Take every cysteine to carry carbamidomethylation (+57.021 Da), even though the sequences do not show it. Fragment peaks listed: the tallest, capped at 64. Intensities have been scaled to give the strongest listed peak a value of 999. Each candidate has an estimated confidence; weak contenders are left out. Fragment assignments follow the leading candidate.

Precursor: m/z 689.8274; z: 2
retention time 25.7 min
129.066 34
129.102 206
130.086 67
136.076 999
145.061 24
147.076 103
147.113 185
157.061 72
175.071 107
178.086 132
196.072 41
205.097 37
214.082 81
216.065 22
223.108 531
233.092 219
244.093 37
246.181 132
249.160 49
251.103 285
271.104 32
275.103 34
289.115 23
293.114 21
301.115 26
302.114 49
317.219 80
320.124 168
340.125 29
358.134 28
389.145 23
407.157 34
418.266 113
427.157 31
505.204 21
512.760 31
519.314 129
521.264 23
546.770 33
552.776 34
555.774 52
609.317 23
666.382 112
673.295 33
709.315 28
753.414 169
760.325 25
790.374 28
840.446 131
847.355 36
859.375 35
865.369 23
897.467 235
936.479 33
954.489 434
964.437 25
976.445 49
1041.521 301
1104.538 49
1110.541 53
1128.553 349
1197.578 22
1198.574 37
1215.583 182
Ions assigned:
m/z 147.113: y1 +K
m/z 246.181: y2 +V
m/z 317.219: y3 +A
m/z 418.266: y4 +T
m/z 519.314: y5 +T
m/z 666.382: y6 +F
m/z 753.414: y7 +S
m/z 840.446: y8 +S
m/z 897.467: y9 +G
m/z 954.489: y10 +G
m/z 1041.521: y11 +S
m/z 521.264: y11²⁺
m/z 1128.553: y12 +S
m/z 1215.583: y13 +S
m/z 251.103: b2 +YS
m/z 129.102: y1-H2O
m/z 130.086: y1-NH3
m/z 936.479: y10-H2O
m/z 1110.541: y12-H2O
m/z 555.774: y12-H2O²⁺
m/z 1197.578: y13-H2O
m/z 233.092: b2-H2O
m/z 320.124: b3-H2O
m/z 407.157: b4-H2O
m/z 223.108: a2
m/z 145.061: SG internal
m/z 147.076: SS-CO internal
m/z 157.061: SS-H2O internal
m/z 175.071: SS internal
m/z 289.115: SSGG internal
m/z 136.076: immonium Y
Putative peptide: YSSSGGSSFTTAVK
Reliability: 0.99
Modified residues: none; Precursor mass error: -0.7 ppm; Share of listed intensity explained: 82%; Cleavages seen: 13 of 13; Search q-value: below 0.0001; Precursor neutral mass: 1377.640 Da; Order not shown by the fragments: none

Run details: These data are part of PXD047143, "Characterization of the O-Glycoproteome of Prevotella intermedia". The biological material was derived from Prevotella intermedia ATCC 25611 = DSM 20706. Experimental condition: strain: ATCC 25611. Proteins were subjected to digestion with trypsin. Data were collected on Orbitrap Fusion Lumos.